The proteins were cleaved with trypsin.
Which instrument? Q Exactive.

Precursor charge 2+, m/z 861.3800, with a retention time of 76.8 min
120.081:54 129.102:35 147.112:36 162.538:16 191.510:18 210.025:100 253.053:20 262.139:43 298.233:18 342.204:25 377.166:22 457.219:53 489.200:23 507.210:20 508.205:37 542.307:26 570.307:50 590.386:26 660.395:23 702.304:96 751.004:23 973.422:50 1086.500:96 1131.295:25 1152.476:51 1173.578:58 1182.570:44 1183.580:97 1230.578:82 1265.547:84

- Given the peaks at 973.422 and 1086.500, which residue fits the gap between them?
  The interval measures 113.078 and matches leucine or isoleucine (L/I), residue mass 113.084.

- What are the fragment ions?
  147.11 [y1]; 262.14 [y2]; 377.17 [y3]; 508.21 [y4]; 1152.48 [y9]; 1265.55 [y10]; 457.22 [b4]; 570.31 [b5]; 973.42 [b8]; 1086.50 [b9]; 129.10 [y1-H2O]; 542.31 [a5]; 120.08 [immonium F]

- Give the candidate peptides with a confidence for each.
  {"TAFHLC(cam)QDIQMDDK": 0.99}

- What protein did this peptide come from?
  Putative serine protease K12H4.7 (K12H4.7, P34528), residues 264 to 277.

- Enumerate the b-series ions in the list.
  b4, b5, b8 and b9.

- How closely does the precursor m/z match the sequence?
  Referenced to the computed m/z of 861.3847, the error is -5.5 ppm.